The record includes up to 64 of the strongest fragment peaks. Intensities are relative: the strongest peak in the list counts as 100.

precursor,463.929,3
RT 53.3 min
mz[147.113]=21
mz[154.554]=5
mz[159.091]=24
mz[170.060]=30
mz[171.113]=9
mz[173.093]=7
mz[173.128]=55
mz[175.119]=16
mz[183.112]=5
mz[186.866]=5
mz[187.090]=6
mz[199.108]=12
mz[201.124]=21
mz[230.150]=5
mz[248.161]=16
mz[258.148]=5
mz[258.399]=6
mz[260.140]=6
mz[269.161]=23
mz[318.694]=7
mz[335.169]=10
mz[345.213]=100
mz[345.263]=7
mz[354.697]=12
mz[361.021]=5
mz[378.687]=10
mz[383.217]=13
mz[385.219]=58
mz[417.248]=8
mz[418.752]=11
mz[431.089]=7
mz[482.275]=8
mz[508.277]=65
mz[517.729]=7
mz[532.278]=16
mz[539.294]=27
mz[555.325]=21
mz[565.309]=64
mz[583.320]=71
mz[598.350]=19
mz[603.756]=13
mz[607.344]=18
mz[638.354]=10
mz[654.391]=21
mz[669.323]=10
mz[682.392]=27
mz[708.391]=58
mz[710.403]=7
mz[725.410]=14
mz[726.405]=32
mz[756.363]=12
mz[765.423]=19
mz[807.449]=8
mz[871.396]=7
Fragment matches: {"y3": 345.213, "b5": 583.320, "y4": 508.277, "b5-18": 565.309, "b3": 385.219, "y6": 708.391, "TV-28 internal": 173.128, "b6": 682.392, "TV internal": 201.124, "a6": 654.391, "a5": 555.325, "y1": 147.113, "b7-18": 765.423, "y5": 607.344, "y2": 248.161, "b7-18^2": 383.217, "PT internal": 199.108, "y6^2": 354.697, "PT-28 internal": 171.113, "y7": 807.449, "b4": 482.275, "y2-18": 230.150, "TV-18 internal": 183.112}
Best hit: RVEPTVTVYPTK - 0.99
Bond coverage: 9 of 11
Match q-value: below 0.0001
Precursor neutral mass: 1388.765 Da

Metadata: Organism: Mus musculus. For digestion, trypsin was used. The instrument in this experiment was Orbitrap Exploris 480; ions were fragmented by HCD.